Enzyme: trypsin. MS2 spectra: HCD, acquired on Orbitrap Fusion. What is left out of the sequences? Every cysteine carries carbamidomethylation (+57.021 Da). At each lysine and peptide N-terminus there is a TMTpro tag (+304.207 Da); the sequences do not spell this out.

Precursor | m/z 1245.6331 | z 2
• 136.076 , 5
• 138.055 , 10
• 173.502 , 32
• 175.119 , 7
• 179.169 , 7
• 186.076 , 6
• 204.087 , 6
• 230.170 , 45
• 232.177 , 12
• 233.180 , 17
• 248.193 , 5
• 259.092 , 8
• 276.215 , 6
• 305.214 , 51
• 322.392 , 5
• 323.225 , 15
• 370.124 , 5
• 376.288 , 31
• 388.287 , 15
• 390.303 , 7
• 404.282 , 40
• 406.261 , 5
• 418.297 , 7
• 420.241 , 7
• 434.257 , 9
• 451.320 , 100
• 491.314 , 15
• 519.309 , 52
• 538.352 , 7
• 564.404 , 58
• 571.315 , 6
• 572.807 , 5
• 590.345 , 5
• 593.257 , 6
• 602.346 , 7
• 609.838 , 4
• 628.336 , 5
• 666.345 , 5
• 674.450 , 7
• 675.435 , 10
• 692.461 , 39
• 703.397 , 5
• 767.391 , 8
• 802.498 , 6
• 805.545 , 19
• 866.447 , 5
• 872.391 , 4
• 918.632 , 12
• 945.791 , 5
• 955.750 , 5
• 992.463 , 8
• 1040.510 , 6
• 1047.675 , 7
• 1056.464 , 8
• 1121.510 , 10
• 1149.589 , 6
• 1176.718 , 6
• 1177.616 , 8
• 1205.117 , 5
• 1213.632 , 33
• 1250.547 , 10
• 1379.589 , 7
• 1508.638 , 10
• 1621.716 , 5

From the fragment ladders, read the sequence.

The precursor sits at m/z 1245.6331 with charge 2+, so the neutral mass is 2489.252 Da.

Take water plus a proton (19.018) as the start and read the y series from the C-terminus:
y1 451.320: +432.302 = K(+304.21)
y2 564.404: +113.084 = L/I
y3 692.461: +128.057 = Q
y4 805.545: +113.084 = L/I
y5 918.632: +113.087 = L/I
y6 1047.675: +129.043 = E
y7 1176.718: +129.043 = E
Going from the last y ion to the whole peptide (MH+): 1313.54 = unidentified residues

With a proton (1.007) as the starting point, the b ladder from the N-terminus reads:
b1 404.282: +403.275 = V with the terminal +304.21
b2 519.309: +115.027 = D
b3 666.345: +147.036 = M(+15.99)
b4 767.391: +101.046 = T
b6 1056.464: +289.073 = a gap that fits C(+57.02) + E (order open)

Between the cleavages of b 1056.464 and y 1176.718, by the precursor mass: 258.08 = a mass that would fit E + E

From these steps alone: VDM[Oxidation]T[gap 289.073][gap 258.08]EELLQLK. Each L may be isoleucine.

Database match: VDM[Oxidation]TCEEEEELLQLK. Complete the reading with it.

289.073 = C[Carbamidomethyl]E (calculated 289.073)
258.08 = EE (calculated 258.085)
The peptide's calculated mass is 2489.253 Da.

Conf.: firm, 99%
Peak annotations:
451.320  y1
564.404  y2
519.309  b2
305.214  whole tag
404.282  b1
692.461  y3
1213.632  precursor-CH4SO++
376.288  a1
805.545  y4
491.314  a2
918.632  y5
1121.510  b7-CH4SO
1508.638  b10-CH4SO
675.435  y3-NH3
1250.547  b8-CH4SO
767.391  b4
1056.464  b6
992.463  b6-CH4SO
259.092  internal EE
602.346  b3-CH4SO
1047.675  y6
1379.589  b9-CH4SO
674.450  y3-H2O
1176.718  y7
703.397  b4-CH4SO
1621.716  b11-CH4SO
666.345  b3